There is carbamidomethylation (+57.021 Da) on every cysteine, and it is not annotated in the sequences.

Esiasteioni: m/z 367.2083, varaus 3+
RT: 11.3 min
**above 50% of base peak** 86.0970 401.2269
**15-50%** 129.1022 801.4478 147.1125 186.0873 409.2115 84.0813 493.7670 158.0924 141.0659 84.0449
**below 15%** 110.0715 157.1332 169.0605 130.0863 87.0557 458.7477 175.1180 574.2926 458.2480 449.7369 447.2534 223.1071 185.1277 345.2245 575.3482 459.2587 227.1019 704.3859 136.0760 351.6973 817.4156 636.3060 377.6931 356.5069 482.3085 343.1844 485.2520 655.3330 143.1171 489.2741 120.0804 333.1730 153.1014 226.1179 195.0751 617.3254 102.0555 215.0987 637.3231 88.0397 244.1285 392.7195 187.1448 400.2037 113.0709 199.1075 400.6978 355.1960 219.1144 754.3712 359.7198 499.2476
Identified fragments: 147.1125: y1 +K, 447.2534: y4 +NSV, 575.3482: y5 +K, 704.3859: y6 +E, 801.4478: y7 +P, 401.2269: y7 2+, 458.2480: y8 2+ +N, 493.7670: y9 2+ +A, 185.1277: b2 +IA, 129.1022: y1-H2O, 130.0863: y1-NH3, 392.7195: y7-NH3 2+, 449.7369: y8-NH3 2+, 485.2520: y9-NH3 2+, 157.1332: a2, 158.0924: internal AN-CO, 186.0873: internal AN, 199.1075: internal PE-CO, 227.1019: internal PE, 355.1960: internal PEK, 84.0449: imm E-H2O, 84.0813: imm K-NH3, 86.0970: imm L/I, 87.0557: imm N, 102.0555: imm E
Top hit: IANPEKNSVK
P(correct): 0.99
Modifications: none; Elemental formula: C47H82N14O16; Precursor mass error: -0.2 ppm; Intensity explained: 71%; Bonds covered: 7 of 9; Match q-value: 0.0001; Residues whose order the peaks leave open: N7-V9

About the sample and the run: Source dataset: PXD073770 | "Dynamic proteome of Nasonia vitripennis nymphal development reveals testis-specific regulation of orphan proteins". The sample was taken from Nasonia vitripennis. Proteins were digested with trypsin. The peptides were measured on Q Exactive HF.